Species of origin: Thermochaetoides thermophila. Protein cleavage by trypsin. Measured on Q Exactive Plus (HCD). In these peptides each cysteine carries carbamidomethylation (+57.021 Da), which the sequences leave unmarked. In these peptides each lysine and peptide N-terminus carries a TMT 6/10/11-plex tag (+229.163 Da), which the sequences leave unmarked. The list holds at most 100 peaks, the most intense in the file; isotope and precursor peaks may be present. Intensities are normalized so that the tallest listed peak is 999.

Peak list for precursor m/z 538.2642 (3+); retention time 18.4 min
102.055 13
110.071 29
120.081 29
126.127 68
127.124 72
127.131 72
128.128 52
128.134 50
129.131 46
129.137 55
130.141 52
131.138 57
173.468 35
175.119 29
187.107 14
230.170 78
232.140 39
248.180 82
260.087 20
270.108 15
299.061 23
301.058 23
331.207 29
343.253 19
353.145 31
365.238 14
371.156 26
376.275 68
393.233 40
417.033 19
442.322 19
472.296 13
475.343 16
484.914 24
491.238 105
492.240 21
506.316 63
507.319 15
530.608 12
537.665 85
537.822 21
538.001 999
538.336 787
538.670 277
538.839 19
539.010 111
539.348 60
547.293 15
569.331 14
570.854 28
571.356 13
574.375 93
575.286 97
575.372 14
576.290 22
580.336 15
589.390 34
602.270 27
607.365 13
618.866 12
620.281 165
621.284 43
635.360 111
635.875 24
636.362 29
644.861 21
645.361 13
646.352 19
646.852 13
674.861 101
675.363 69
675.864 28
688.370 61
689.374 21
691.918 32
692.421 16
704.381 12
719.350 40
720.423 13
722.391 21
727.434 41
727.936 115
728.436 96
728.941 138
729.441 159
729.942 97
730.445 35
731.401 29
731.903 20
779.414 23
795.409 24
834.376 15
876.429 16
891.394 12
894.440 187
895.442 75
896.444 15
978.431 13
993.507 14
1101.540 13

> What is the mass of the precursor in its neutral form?
The expression (m/z − 1.00728) × 3 evaluates to 1611.771 Da.

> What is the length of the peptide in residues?
It has 12 residues.

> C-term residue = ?
Arginine [R].

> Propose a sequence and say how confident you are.
YLESGDVECVGR 99%

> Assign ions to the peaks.
102.055 is E immonium | 126.127 is tag reporter | 127.124 is tag reporter | 127.131 is tag reporter | 128.128 is tag reporter | 128.134 is tag reporter | 129.131 is tag reporter | 129.137 is tag reporter | 130.141 is tag reporter | 131.138 is tag reporter | 175.119 is y1 | 230.170 is cleaved tag | 232.140 is y2 | 260.087 is internal SGD | 331.207 is y3 | 365.238 is a1 | 393.233 is b1 | 491.238 is y4 | 492.240 is y4 isotope | 506.316 is b2 | 507.319 is b2 isotope | 602.270 is y5-H2O | 607.365 is a3 | 620.281 is y5 | 621.284 is y5 isotope | 635.360 is b3 | 636.362 is b3 isotope | 704.381 is b4-H2O | 719.350 is y6 | 722.391 is b4 | 779.414 is b5 | 834.376 is y7 | 876.429 is b6-H2O | 891.394 is y8 | 894.440 is b6 | 895.442 is b6 isotope | 896.444 is b6 2nd isotope | 978.431 is y9 | 993.507 is b7